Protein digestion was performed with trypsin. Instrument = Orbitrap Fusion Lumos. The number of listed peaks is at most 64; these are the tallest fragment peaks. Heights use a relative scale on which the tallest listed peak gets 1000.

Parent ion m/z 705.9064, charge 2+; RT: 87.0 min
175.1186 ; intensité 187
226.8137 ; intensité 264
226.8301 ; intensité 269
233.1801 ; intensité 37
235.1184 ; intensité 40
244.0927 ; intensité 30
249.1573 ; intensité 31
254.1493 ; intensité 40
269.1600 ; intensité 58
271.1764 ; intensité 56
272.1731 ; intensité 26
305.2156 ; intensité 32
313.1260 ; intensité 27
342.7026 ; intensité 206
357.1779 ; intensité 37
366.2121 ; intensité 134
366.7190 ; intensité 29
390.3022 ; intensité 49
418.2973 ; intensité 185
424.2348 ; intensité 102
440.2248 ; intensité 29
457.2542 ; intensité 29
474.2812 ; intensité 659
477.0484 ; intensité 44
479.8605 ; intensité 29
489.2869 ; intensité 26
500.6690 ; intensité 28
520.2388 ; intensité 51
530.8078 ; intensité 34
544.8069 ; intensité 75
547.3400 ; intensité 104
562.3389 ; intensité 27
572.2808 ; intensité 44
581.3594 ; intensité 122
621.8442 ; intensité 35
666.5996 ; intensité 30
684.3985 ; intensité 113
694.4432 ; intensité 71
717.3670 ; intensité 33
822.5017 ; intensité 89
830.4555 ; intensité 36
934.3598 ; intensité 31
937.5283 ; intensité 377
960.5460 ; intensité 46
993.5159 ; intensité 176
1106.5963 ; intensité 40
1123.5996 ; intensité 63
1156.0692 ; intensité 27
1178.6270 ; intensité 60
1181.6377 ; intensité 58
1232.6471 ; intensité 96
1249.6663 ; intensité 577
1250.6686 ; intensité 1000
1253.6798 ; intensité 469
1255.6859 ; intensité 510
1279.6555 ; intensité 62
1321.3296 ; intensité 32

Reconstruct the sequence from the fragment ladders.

Precursor m/z 705.9064 at 2+ works out to 1409.798 Da neutral mass.

Stepping through the y ions from the C-terminus, beginning from water plus a proton (19.018):
y1 175.1186: +156.1008 = R
y3 474.2812: +299.1626 = tentatively L/I + W, order unknown
y5 717.3670: +243.0858 = tentatively D + Q, or E + N, or G + W, order unknown
y6 830.4555: +113.0885 = L/I
y7 993.5159: +163.0604 = Y
The gap from the last y ion to the whole peptide (MH+) is 417.29, which corresponds to L/I with the terminal +304.21

Reading from the N-terminal end, the b series starts at a proton (1.007):
b1 418.2973: +417.2900 = L/I with the terminal +304.21
b2 581.3594: +163.0621 = Y
b3 694.4432: +113.0838 = L/I
b4 822.5017: +128.0585 = Q
b5 937.5283: +115.0266 = D
b6 1123.5996: +186.0713 = W
Interval from the last b ion to the full peptide (MH+ less H2O): 269.20 = tentatively L/I + R, order unknown

Joining the ladders at b 1123.5996 and y 175.1186: 113.09 = L/I

The assignment is (tmtpro)-LYLQDWLR, and calculation gives its mass as 1409.799 Da. The steps do not tell L from I, so the letters chosen there are not shown by the ladders.

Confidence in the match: very strong
Ion assignments: y3 474.28, b5 937.53, y1 175.12, b1 418.30, y7 993.52, b2 581.36, b4 822.50, b3 694.44, b6 1123.60, y2-NH3 271.18, YLQD internal 520.24, a1 390.30, y4-NH3 572.28, LQD internal 357.18, y6 830.46, y5 717.37, whole tag 305.22, y3-NH3 457.25